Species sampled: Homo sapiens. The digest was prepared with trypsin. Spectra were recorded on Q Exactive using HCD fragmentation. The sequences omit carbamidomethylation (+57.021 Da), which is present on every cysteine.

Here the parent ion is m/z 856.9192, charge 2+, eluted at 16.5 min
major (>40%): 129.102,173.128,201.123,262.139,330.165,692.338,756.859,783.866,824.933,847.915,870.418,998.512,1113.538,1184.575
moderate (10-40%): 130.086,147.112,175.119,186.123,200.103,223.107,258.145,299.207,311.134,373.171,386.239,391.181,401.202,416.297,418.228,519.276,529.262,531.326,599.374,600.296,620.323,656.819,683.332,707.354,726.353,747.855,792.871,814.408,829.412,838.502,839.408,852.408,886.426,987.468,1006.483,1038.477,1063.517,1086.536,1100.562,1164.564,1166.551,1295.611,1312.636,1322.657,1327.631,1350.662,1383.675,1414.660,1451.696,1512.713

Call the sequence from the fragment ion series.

From precursor m/z 856.9192 and charge 2+, the neutral mass comes to 1711.824 Da.

The y ions, taken from the C-terminus, build up from water plus a proton (19.018):
y1 147.112: +128.094 = K
y2 262.139: +115.027 = D
y3 391.181: +129.042 = E
y4 519.276: +128.095 = K
y5 620.323: +101.047 = T
y6 707.354: +87.031 = S
y7 870.418: +163.064 = Y
y8 998.512: +128.094 = K
y9 1113.538: +115.026 = D
y10 1184.575: +71.037 = A
y11 1312.636: +128.061 = Q
y12 1383.675: +71.039 = A
y13 1512.713: +129.038 = E
Subtract the last y ion from the whole peptide (MH+): 200.12 = maybe L/I + S, or T + V; order not shown

With a proton (1.007) as the starting point, the b ladder from the N-terminus reads:
b2 201.123: +200.116 = maybe L/I + S, or T + V; order not shown
b3 330.165: +129.042 = E
b4 401.202: +71.037 = A
b5 529.262: +128.060 = Q
b6 600.296: +71.034 = A
b(n) 1006.483: +406.187 = an open gap
b(n) 1322.657: +316.174 = an open gap
b(n) 1451.696: +129.039 = E
From the end of the b ladder to the whole peptide (MH+, less water): 243.12 = maybe D + K, or R + S; order not shown

Sequence with mass gaps: [200.116]EAQADKYSTKEDK.

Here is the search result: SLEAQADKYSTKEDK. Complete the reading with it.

- SL: calculated 200.116, observed 200.116
Peptide mass: 1711.826 Da (calculated).

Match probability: 99%
Fragment assignments: 147.11 y1 +K | 262.14 y2 +D | 391.18 y3 +E | 519.28 y4 +K | 620.32 y5 +T | 707.35 y6 +S | 870.42 y7 +Y | 998.51 y8 +K | 1113.54 y9 +D | 1184.58 y10 +A | 1312.64 y11 +Q | 656.82 y11^2 | 1383.68 y12 +A | 692.34 y12^2 | 1512.71 y13 +E | 756.86 y13^2 | 201.12 b2 +SL | 330.17 b3 +E | 401.20 b4 +A | 529.26 b5 +Q | 600.30 b6 +A | 1006.48 b9 +DKY | 1322.66 b12 +STK | 1451.70 b13 +E | 726.35 b13^2 | 783.87 b14^2 +D | 129.10 y1-18 | 130.09 y1-17 | 373.17 y3-18 | 852.41 y7-18 | 1295.61 y11-17 | 683.33 y12-18^2 | 747.86 y13-18^2 | 173.13 a2 | 847.92 parent-18^2 | 200.10 AQ internal | 258.15 KE internal